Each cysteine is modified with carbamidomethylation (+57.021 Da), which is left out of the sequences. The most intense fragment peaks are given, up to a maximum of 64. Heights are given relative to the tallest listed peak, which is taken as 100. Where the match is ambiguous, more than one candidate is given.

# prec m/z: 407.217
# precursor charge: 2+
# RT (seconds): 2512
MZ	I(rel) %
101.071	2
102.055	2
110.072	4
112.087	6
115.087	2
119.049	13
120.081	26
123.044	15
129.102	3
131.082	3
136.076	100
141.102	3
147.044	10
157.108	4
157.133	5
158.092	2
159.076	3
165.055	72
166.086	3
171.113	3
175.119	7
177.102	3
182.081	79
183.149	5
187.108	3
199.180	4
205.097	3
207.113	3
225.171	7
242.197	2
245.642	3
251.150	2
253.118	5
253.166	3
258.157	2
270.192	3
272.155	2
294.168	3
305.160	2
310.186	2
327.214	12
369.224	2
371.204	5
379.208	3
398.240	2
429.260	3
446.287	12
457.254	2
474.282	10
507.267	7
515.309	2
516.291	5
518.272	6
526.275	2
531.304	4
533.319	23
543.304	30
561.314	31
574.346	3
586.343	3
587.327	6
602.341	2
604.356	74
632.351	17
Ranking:
1. RLGFSAY, 95%
Mods: none | Elemental formula: C38H56N10O10 | Theoretical neutral mass: 812.4181 Da | Explained intensity: 66% | Bond coverage: 5 of 6 | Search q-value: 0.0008 | Measured neutral mass: 812.419 Da | Specificity: one end was not made by the enzyme | Order taken from the database: R1-L2
Peak labels:
mz,ion
182.081,y1 +Y
253.118,y2 +A
270.192,b2 +RL
327.214,b3 +G
474.282,b4 +F
561.314,b5 +S
632.351,b6 +A
253.166,b2-NH3
310.186,b3-NH3
457.254,b4-NH3
543.304,b5-H2O
272.155,b5-H2O 2+
242.197,a2
446.287,a4
533.319,a5
604.356,a6
131.082,internal SA-CO
159.076,internal SA
171.113,internal LG
177.102,internal GF-CO
205.097,internal GF
112.087,immonium R-NH3
120.081,immonium F
136.076,immonium Y

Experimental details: The sample originates from Synechococcus elongatus PCC 7942 = FACHB-805. Proteolysis: trypsin. Spectra from Q Exactive.